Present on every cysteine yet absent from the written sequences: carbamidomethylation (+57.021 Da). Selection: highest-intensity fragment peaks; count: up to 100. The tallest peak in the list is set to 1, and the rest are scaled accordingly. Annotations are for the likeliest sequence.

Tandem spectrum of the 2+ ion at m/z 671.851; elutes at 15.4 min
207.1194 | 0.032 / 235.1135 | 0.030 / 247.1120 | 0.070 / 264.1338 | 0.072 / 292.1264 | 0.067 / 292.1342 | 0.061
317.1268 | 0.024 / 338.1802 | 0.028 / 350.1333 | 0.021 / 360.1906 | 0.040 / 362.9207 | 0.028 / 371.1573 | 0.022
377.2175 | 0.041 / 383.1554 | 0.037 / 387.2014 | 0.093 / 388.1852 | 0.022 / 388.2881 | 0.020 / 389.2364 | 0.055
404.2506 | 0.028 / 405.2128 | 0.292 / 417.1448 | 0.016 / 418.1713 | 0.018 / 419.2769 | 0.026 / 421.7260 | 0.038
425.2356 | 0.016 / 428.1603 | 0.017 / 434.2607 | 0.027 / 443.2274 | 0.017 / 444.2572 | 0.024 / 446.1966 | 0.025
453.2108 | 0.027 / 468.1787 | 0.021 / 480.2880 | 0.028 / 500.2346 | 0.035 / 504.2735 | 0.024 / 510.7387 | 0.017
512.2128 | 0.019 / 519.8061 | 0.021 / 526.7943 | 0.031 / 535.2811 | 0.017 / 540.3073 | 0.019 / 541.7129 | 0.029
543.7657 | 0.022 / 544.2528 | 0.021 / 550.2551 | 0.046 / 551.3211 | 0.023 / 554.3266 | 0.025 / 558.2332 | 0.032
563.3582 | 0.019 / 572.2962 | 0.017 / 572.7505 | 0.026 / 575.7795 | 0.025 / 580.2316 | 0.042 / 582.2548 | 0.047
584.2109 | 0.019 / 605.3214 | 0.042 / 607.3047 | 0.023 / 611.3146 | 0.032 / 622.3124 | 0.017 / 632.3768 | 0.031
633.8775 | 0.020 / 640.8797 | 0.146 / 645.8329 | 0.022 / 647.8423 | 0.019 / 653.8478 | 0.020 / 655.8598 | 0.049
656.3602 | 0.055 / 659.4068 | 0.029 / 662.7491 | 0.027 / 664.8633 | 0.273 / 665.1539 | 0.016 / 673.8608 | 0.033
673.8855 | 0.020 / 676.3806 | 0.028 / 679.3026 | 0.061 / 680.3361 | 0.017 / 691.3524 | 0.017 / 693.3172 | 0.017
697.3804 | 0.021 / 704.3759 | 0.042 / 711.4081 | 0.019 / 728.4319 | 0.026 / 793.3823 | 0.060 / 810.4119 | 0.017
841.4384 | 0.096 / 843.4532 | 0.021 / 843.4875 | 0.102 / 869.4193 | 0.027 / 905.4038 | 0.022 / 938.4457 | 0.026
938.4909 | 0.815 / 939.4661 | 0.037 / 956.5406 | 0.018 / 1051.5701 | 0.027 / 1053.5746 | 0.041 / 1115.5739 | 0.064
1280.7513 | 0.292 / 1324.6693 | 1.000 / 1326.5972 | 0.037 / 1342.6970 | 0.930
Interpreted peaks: 264.1338 is a2, 292.1264 is b2, 338.1802 is internal HVT, 377.2175 is a3, 387.2014 is b3-18, 388.1852 is b3-17, 389.2364 is y3, 405.2128 is b3, 453.2108 is internal HVTD, 504.2735 is y4, 605.3214 is y5, 679.3026 is internal PHVTDE, 704.3759 is y6, 841.4384 is y7, 938.4909 is y8, 1051.5701 is y9, 1342.6970 is p
Peptide: QYIPHVTDEIK
Confidence: 0.99
Modified residues: none
Matched intensity: 41%
Cleavages seen: 7 of 10
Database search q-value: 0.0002
Protein: CTP synthase (pyrG, B2ULX0)
Protein positions: 112-122
Taxon: Akkermansia muciniphila

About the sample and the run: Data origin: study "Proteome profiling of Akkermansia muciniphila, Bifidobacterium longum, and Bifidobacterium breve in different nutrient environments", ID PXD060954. The sample was obtained from Akkermansia muciniphila ATCC BAA-835. Sample details: strain: ATCC BAA-835; treatment: monoculture; medium: BHI base medium; material: cell pellet; time: 24 h. The digesting enzyme was trypsin. The measurements were made on timsTOF Pro.